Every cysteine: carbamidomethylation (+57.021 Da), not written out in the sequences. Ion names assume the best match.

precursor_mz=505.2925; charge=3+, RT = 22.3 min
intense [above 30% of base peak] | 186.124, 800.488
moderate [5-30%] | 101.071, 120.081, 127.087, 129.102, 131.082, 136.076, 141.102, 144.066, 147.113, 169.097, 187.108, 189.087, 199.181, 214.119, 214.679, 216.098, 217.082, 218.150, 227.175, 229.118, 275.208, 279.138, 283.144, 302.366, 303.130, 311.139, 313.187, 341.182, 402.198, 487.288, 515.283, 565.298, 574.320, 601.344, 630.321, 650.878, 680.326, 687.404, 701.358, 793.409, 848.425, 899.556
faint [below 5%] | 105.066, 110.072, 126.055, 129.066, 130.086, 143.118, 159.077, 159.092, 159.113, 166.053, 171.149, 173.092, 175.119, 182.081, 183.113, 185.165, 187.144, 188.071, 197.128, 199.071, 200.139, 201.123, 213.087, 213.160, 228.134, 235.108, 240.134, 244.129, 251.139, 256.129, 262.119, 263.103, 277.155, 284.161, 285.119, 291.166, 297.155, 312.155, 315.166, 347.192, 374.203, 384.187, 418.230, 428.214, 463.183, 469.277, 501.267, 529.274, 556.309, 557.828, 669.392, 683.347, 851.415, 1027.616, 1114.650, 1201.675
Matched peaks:
| m/z | ion |
|---|---|
| 101.071 | immonium Q |
| 129.102 | y1-H2O |
| 130.086 | y1-NH3 |
| 147.113 | y1 |
| 183.113 | internal LS-H2O |
| 185.165 | internal VL-CO |
| 186.124 | a2 |
| 187.108 | y3-NH3++ |
| 199.181 | internal LL-CO |
| 200.139 | internal QV-CO |
| 201.123 | internal LS |
| 213.087 | internal PD |
| 213.160 | internal VL |
| 214.119 | b2 |
| 216.098 | internal SQ |
| 227.175 | internal LL |
| 228.134 | internal QV |
| 244.129 | internal DK |
| 275.208 | y2 |
| 285.119 | internal SSQ-H2O |
| 297.155 | internal SQV-H2O |
| 303.130 | internal SSQ |
| 313.187 | b3 |
| 315.166 | internal SQV |
| 341.182 | internal PDK |
| 402.198 | internal VSSQ |
| 428.214 | internal SPDK |
| 469.277 | y4-H2O |
| 487.288 | y4 |
| 556.309 | y5-H2O |
| 557.828 | y10++ |
| 574.320 | y5 |
| 601.344 | y11++ |
| 650.878 | y12++ |
| 669.392 | y6-H2O |
| 687.404 | y6 |
| 800.488 | y7 |
| 899.556 | y8 |
| 1027.616 | y9 |
| 1114.650 | y10 |
| 1201.675 | y11 |
Likeliest peptide: NVVSSQVLLSPDKK
Confidence: high, 99%
Close rivals: none
Modified residues: none
Elemental formula: C66H116N18O22
Calculated mass: 1512.8512 Da
Mass error: +3.0 ppm
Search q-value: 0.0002
Cleavage: one end was not made by the enzyme

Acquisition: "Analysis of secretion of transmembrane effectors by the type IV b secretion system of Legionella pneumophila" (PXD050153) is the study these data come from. The sample was taken from Legionella pneumophila. Digest: trypsin. Acquisition details: instrument Q Exactive, fragmentation HCD.